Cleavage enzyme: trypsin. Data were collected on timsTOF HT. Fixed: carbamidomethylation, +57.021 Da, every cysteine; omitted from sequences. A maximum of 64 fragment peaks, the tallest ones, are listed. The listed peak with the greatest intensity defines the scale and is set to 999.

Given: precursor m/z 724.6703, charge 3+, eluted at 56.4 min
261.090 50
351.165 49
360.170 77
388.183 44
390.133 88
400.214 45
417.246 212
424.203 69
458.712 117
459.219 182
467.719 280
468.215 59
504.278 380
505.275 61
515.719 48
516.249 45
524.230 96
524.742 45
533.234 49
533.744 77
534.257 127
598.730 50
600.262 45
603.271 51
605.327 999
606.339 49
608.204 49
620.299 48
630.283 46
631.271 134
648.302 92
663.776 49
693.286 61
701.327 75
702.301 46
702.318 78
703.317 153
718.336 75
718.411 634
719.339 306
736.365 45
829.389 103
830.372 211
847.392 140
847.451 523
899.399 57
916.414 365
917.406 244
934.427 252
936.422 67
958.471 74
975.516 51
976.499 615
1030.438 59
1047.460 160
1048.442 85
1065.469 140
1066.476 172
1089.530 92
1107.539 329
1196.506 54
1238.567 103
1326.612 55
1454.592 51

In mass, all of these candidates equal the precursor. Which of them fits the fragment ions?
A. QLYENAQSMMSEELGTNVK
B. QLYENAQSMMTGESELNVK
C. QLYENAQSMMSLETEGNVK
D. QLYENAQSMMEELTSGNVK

Choice D, QLYENAQSMMEELTSGNVK. Tally of matched b and y ions: 10 for A, 10 for B, 11 for C and 16 for D.

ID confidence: 99%
Fragment assignments: int. ME (261.090); b3-NH3 (388.183); int. MEE (390.133); y4-NH3 (400.214); y4 (417.246); y5 (504.278); b4-H2O (516.249); b4 (534.257); y6 (605.327); b5-H2O (630.283); b5-NH3 (631.271); b5 (648.302); b6-H2O (701.327); b6-NH3 (702.301); y13-H2O(2+) (718.336); y7 (718.411); b6 (719.339); b7-H2O (829.389); b7-NH3 (830.372); b7 (847.392); y8 (847.451); b8-H2O (916.414); b8-NH3 (917.406); b8 (934.427); y9 (976.499); b9-H2O (1047.460); b9-NH3 (1048.442); b9 (1065.469); b9 isotope (1066.476); y10-H2O (1089.530); y10 (1107.539); b10 (1196.506); y11 (1238.567); b12 (1454.592)